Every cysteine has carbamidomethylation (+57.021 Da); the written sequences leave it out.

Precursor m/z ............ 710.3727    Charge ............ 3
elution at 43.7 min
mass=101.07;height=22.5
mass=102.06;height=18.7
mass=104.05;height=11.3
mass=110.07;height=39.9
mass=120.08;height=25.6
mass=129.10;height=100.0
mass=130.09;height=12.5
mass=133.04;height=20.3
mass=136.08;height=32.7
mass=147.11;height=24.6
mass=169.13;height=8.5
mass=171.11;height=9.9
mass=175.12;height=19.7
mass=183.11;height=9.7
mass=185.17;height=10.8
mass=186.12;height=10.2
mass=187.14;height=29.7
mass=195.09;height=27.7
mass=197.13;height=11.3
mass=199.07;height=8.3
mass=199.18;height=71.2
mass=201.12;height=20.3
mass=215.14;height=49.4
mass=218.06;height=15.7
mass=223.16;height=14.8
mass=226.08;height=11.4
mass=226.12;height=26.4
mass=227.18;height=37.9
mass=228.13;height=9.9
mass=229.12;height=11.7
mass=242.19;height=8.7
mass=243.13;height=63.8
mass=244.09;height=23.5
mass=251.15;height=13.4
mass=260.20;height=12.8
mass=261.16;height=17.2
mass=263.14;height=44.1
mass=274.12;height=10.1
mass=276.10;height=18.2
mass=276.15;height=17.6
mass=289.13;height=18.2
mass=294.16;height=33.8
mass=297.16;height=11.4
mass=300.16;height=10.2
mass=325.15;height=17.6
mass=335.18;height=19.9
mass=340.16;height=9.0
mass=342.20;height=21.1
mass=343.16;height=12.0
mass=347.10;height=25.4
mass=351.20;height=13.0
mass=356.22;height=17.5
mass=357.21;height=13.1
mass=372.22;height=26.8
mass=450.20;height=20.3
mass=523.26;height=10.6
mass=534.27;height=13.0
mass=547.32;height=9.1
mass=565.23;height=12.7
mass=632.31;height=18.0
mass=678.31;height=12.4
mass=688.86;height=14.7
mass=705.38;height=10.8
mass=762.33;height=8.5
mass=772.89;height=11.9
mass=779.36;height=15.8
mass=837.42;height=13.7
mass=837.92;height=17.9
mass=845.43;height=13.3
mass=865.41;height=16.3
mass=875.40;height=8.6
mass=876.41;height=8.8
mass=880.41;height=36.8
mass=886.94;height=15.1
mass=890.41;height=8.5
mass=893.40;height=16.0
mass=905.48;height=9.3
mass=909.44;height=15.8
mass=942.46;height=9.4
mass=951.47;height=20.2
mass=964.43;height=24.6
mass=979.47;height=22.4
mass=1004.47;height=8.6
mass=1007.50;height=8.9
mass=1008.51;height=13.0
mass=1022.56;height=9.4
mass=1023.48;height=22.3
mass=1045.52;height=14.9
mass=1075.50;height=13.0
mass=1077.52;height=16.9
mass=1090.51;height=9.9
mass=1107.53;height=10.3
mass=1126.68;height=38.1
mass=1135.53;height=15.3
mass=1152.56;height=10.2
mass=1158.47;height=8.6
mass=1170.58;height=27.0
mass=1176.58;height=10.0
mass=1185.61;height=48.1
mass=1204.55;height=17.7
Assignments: Imm-Q 101.07; a1 102.06; Imm-M 104.05; y1-H2O 129.10; y1-NH3 130.09; y1 147.11; b2-H2O 226.08; b2 244.09; b3-H2O 325.15; y3 335.18; b3 343.16; y4 450.20; y5 565.23; y6 678.31; y7-NH3 762.33; y7 779.36; y8 880.41; b8-H2O 905.48; y9 979.47; b9 1022.56; y10-NH3 1090.51; y10 1107.53
Ranked matches: {"ENVLKPQNVQVTTLDN[Deamidated]GMK": "confident, 99%"}
PTMs: deamidation on N16
Molecular formula: C90H153N25O32S
Intensity explained: 23%
Cleavages seen: 11 of 18
Observed mass: 2128.096 Da

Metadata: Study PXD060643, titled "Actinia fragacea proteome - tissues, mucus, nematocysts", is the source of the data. Species: Actinia fragacea. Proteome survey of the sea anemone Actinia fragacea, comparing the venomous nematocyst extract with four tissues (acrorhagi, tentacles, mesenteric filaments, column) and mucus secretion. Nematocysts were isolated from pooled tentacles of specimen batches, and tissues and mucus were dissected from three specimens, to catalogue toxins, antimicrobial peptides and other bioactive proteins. The sample: extract: SDT buffer protein extract, trypsin digest. Protease for the digest: trypsin. The measurements used Q Exactive HF as the mass spectrometer and HCD for fragmentation.